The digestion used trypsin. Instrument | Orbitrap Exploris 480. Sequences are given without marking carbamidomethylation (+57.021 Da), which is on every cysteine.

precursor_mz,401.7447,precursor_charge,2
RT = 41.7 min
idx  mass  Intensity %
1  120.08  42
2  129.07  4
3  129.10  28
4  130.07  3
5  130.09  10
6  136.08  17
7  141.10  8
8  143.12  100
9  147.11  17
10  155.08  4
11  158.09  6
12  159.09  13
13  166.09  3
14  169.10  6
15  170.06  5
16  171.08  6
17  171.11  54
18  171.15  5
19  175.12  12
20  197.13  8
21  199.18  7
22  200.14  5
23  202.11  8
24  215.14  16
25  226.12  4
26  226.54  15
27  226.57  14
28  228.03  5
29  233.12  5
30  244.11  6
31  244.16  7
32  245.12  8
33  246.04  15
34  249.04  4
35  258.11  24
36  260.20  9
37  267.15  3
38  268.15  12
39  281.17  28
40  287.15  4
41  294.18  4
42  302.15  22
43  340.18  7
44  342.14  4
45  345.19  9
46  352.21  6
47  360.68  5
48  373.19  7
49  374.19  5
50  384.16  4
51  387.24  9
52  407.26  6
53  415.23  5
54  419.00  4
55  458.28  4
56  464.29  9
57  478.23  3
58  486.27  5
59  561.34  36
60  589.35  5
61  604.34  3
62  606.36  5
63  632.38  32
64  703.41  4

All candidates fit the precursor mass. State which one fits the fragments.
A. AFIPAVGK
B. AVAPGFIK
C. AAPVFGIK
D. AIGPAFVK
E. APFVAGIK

Which one? B, AVAPGFIK.

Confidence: confident, 99%
Ions assigned: a(2) 143.12, b(2) 171.11, F immonium 120.08, y(5) 561.34, y(6) 632.38, y(5)^2 281.17, y(1)-H2O 129.10, PGF internal 302.15, y(1) 147.11, y(1)-NH3 130.09, y(2) 260.20, y(4) 464.29, AP-CO internal 141.10, APGF internal 373.19, AP internal 169.10, y(3) 407.26, PGFI internal 415.23, APG internal 226.12, PG internal 155.08